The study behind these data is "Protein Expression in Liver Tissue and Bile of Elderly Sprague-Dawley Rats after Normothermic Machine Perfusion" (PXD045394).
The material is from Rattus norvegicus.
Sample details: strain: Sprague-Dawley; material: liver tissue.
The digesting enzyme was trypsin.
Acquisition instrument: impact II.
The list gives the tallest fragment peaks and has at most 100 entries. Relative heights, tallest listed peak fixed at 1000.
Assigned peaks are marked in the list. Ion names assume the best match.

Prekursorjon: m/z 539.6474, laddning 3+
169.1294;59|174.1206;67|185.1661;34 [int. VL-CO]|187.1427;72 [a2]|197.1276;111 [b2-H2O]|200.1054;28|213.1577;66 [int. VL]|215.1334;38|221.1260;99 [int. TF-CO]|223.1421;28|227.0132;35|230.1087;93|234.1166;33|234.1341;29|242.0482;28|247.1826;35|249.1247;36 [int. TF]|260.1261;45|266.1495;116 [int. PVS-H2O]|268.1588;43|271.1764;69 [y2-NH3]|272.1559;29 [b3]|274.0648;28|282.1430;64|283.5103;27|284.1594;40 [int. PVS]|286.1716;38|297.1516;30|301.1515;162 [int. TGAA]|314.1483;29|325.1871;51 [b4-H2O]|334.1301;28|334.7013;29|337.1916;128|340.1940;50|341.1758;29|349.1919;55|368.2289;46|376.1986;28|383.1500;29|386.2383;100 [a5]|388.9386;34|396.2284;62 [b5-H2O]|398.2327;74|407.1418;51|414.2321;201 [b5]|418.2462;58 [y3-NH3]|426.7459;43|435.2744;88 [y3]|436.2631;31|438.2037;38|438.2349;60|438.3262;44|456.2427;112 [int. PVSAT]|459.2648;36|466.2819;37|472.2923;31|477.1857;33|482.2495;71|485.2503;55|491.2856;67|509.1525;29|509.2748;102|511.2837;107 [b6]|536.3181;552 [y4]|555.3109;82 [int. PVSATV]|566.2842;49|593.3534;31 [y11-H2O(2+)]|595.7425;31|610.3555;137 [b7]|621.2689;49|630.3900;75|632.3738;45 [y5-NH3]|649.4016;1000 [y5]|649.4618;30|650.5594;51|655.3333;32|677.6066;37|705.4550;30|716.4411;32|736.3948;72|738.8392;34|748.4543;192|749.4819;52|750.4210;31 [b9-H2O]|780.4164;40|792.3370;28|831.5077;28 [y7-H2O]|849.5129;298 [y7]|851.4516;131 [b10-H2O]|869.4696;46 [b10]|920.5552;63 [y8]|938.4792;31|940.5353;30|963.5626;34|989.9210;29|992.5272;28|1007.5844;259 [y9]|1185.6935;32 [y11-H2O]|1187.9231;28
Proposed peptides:
1) ITGAAPVSATVLTFLR, very high, 99%
Mods: none
Theoretical neutral mass: 1615.9297 Da
Mass error: -5.8 ppm
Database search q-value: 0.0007
Residues the ladder does not order: I1-G3, F14-R16